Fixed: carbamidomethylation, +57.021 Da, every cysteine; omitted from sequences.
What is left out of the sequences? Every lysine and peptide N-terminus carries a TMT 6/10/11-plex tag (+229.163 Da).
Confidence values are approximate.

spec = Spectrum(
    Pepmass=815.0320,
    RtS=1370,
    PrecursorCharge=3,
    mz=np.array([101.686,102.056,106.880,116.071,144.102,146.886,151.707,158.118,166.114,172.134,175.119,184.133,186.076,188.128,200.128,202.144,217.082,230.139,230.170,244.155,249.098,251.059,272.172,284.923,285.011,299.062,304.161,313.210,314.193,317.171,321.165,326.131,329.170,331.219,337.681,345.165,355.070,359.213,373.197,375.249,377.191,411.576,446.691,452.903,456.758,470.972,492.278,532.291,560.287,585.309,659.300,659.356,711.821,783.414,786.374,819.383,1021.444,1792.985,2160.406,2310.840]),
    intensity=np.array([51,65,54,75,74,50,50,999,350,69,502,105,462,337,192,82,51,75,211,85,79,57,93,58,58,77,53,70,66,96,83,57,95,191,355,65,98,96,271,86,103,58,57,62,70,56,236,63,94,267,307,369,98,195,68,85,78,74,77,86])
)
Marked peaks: 175.12 = y1, 659.36 = b4, 337.68 = y5++, 166.11 = y2++, 230.17 = intact tag, 331.22 = y2, 711.82 = y13++, 359.21 = b1, 329.17 = y5-NH3++, 560.29 = b3, 819.38 = b5, 1021.44 = b7, 313.21 = y2-H2O, 314.19 = y2-NH3, 102.06 = immonium E, 532.29 = a3
Best hit: ENSVCSDTSESSAADVEDRR (90%)
Elemental formula: C91[13C]4H156N29[15N]O43S | Calculated monoisotopic mass: 2442.0768 Da | Mass error: -1.1 ppm | Matched intensity: 33% | Bonds covered: 8 of 19 | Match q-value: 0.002 | Protein: Unconventional prefoldin RPB5 interactor (Uri1, Q3TLD5) | Residues: 413-432 | Protein's organism: Mus musculus | Order not fixed by the main ion series: N2-S3, S6-D7, T8-D15, V16-D18

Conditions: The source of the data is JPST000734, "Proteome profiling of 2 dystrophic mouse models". The sample was prepared from Mus musculus. Recorded for this sample: strain: C57BL/6 background; material: tibialis anterior muscle; health: mixed: healthy and Duchenne muscular dystrophy models; multiplexed genotypes: wild type, mdx, mdx52 (3 mice each); fraction: IEF fraction 13. Protease used: trypsin. Instrument: Q Exactive (fragmentation by HCD).